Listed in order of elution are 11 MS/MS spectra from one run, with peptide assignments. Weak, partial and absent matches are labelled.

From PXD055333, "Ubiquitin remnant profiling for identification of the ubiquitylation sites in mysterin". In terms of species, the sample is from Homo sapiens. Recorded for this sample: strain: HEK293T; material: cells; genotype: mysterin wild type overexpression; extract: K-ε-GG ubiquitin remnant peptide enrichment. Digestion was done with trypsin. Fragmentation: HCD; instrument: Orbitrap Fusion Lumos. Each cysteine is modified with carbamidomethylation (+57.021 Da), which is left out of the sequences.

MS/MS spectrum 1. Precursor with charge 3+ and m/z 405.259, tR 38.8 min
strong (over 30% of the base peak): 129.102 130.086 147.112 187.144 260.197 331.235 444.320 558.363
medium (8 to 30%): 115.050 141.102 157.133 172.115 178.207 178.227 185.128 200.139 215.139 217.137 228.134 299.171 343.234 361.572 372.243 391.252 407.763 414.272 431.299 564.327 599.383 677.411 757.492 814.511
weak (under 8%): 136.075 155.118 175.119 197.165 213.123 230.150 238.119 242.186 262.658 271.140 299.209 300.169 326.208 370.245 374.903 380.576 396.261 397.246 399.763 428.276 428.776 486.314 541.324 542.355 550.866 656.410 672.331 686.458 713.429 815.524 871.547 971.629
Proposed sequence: KTIAK[+114.0429]NLALK, near certain, 99%
Interpreted peaks:
| m/z | ion |
|---|---|
| 129.102 | y1-H2O |
| 130.086 | y1-NH3 |
| 147.112 | y1 |
| 213.123 | b2-NH3 |
| 230.150 | b2 |
| 242.186 | y2-H2O |
| 260.197 | y2 |
| 299.171 | internal NLA |
| 326.208 | b3-NH3 |
| 331.235 | y3 |
| 343.234 | b3 |
| 396.261 | b4-H2O |
| 397.246 | b4-NH3 |
| 414.272 | b4 |
| 444.320 | y4 |
| 558.363 | y5 |
| 656.410 | b5 |

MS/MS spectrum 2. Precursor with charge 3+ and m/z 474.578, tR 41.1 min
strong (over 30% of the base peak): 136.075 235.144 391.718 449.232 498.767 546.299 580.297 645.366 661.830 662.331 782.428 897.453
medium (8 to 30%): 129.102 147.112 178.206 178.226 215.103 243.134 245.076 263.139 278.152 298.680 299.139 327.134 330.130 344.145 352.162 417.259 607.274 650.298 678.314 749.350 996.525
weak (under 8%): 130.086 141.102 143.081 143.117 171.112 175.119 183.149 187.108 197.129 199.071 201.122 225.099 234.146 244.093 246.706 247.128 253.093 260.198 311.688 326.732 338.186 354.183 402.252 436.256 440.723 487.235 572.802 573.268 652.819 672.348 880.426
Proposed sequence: VYYVDHVEK[+114.0429]R, near certain, 99%
Interpreted peaks:
| m/z | ion |
|---|---|
| 136.075 | imm(Y) |
| 175.119 | y1 |
| 187.108 | internal VD-CO |
| 215.103 | internal VD |
| 225.099 | internal DH-CO |
| 235.144 | a2 |
| 253.093 | internal DH |
| 263.139 | b2 |
| 299.139 | internal YY-CO |
| 327.134 | internal YY |
| 352.162 | internal VDH |
| 391.718 | y5^2 |
| 417.259 | y2 |
| 440.723 | y6-NH3^2 |
| 449.232 | y6^2 |
| 498.767 | y7^2 |
| 546.299 | y3 |
| 580.297 | y8^2 |
| 645.366 | y4 |
| 652.819 | y9-H2O^2 |
| 661.830 | y9^2 |
| 662.331 | y9^2 13C |
| 782.428 | y5 |
| 880.426 | y6-NH3 |
| 897.453 | y6 |
| 996.525 | y7 |

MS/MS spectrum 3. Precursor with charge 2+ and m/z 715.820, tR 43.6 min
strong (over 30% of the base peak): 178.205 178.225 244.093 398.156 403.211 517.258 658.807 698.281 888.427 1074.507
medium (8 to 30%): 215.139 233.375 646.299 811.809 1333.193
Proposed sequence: [+42.0106]-ADQGEK[+114.0429]ENPMR, near certain, 99%
Interpreted peaks:
| m/z | ion |
|---|---|
| 244.093 | internal DQ |
| 403.211 | y3 |
| 517.258 | y4 |
| 646.299 | y5 |
| 888.427 | y6 |
| 1074.507 | y8 |

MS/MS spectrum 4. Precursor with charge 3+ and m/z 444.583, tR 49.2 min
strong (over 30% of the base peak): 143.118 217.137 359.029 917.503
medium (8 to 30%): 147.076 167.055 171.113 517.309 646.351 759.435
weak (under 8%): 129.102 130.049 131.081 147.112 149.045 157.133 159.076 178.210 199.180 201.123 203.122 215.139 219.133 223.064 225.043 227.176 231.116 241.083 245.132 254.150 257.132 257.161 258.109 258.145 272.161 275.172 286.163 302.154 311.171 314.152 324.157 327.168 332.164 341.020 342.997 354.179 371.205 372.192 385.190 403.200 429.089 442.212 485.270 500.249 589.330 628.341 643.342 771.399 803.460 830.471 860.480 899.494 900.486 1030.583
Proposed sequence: AVMISAIEK[+114.0429]QK, near certain, 99%
Interpreted peaks:
| m/z | ion |
|---|---|
| 129.102 | y1-H2O |
| 143.118 | a2 |
| 147.112 | y1 |
| 171.113 | b2 |
| 254.150 | internal ISA-H2O |
| 257.161 | y2-H2O |
| 258.145 | y2-NH3 |
| 272.161 | internal ISA |
| 275.172 | y2 |
| 302.154 | b3 |
| 314.152 | internal MIS-H2O |
| 332.164 | internal MIS |
| 403.200 | internal MISA |
| 485.270 | internal IEK[+114.0429] |
| 500.249 | internal EK[+114.0429]Q |
| 517.309 | y3 |
| 628.341 | y4-H2O |
| 646.351 | y4 |
| 759.435 | y5 |
| 830.471 | y6 |
| 899.494 | y7-H2O |
| 917.503 | y7 |
| 1030.583 | y8 |

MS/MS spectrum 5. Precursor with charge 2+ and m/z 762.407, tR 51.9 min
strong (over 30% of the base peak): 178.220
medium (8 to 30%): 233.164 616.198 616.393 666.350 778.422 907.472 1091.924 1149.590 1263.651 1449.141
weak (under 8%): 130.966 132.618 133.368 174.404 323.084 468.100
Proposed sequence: FLNK[+114.0429]EITSVGSSK, very likely, 90%
Interpreted peaks:
| m/z | ion |
|---|---|
| 233.164 | a2 |
| 778.422 | y8 |
| 907.472 | y9 |
| 1149.590 | y10 |
| 1263.651 | y11 |

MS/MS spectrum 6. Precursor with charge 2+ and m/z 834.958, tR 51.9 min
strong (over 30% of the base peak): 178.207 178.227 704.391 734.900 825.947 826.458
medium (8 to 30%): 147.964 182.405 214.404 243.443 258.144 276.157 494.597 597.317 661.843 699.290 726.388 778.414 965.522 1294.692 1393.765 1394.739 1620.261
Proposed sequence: LSPWIRPDSK[+114.0429]VEK, very likely, 90%
Interpreted peaks:
| m/z | ion |
|---|---|
| 258.144 | y2-H2O |
| 276.157 | y2 |
| 704.391 | y5 |
| 726.388 | y11-NH3^2 |
| 734.900 | y11^2 |
| 778.414 | y12^2 |
| 825.947 | prec-H2O^2 |
| 965.522 | b8 |
| 1294.692 | b10 |
| 1393.765 | b11 |

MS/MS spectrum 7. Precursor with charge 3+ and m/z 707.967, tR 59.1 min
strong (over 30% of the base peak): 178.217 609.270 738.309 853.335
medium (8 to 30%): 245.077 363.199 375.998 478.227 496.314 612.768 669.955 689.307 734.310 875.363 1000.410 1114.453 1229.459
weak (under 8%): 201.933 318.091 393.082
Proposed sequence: KEDMFK[+114.0429]DNFDEMDTSR, likely, 70%; alternatively K[+114.0429]EDMFKDNFDEMDTSR, long shot, 25%
Localization is not certain.
Interpreted peaks for the leading candidate:
| m/z | ion |
|---|---|
| 245.077 | internal ED |
| 363.199 | y3 |
| 478.227 | y4 |
| 609.270 | y5 |
| 738.309 | y6 |
| 853.335 | y7 |
| 875.363 | y13^2 |
| 1000.410 | y8 |
| 1114.453 | y9 |
| 1229.459 | y10 |

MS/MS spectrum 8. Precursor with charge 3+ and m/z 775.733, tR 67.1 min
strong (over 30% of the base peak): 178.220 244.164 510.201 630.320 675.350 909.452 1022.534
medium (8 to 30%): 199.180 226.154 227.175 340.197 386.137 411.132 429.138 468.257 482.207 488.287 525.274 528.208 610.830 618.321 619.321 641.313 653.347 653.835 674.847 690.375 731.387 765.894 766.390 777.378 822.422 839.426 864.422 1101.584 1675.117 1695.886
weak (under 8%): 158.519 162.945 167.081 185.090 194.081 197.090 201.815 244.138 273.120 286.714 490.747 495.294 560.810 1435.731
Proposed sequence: IIDKNGIHDLDNISFPK[+114.0429]QGS, very likely, 90%
Interpreted peaks:
| m/z | ion |
|---|---|
| 199.180 | a2 |
| 227.175 | b2 |
| 273.120 | y3-H2O |
| 468.257 | internal PK[+114.0429]Q |
| 525.274 | internal PK[+114.0429]QG |
| 630.320 | y5 |
| 674.847 | b12^2 |
| 731.387 | b13^2 |
| 765.894 | b14-H2O^2 |
| 766.390 | b14-NH3^2 |
| 839.426 | b15-H2O^2 |
| 864.422 | y7 |
| 1695.886 | b15 |

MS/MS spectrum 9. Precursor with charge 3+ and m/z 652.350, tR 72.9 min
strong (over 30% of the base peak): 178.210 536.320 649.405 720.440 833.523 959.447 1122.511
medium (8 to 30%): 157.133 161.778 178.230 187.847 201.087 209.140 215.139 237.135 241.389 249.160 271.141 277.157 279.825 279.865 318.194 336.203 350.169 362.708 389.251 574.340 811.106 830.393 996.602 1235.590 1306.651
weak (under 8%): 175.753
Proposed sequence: MKQELEAEYLAIFK[+114.0429]K, very likely, 85%; alternatively MKQELEAEYLAIFKK[+114.0429], long shot, 10%
Localization is not certain.
Interpreted peaks for the leading candidate:
| m/z | ion |
|---|---|
| 201.087 | internal EA |
| 249.160 | internal YL-CO |
| 277.157 | internal YL |
| 389.251 | y2 |
| 536.320 | y3 |
| 649.405 | y4 |
| 720.440 | y5 |
| 830.393 | b7 |
| 833.523 | y6 |
| 959.447 | b8 |
| 996.602 | y7 |
| 1122.511 | b9 |
| 1235.590 | b10 |
| 1306.651 | b11 |

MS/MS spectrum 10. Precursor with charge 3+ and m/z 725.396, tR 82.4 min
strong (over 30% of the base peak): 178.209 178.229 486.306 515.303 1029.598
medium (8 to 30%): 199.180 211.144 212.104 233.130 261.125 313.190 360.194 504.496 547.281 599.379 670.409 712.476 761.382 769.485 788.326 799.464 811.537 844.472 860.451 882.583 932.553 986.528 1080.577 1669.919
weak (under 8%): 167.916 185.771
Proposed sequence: LLNK[+114.0429]MCGTLPYVAPELLK, very likely, 90%
Interpreted peaks:
| m/z | ion |
|---|---|
| 199.180 | a2 |
| 360.194 | internal PYV |
| 515.303 | y9^2 |
| 599.379 | y5 |
| 670.409 | y6 |
| 769.485 | y7 |
| 932.553 | y8 |
| 1029.598 | y9 |

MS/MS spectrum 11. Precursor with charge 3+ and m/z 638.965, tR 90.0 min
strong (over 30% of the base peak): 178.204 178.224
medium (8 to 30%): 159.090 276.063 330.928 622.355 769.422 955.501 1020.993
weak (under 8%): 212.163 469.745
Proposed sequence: DCGNEAAK[+114.0429]WFTNFLK, very likely, 90%
Interpreted peaks:
| m/z | ion |
|---|---|
| 159.090 | imm(W) |
| 276.063 | b2 |
| 469.745 | y7-NH3^2 |
| 622.355 | y5 |
| 769.422 | y6 |
| 955.501 | y7 |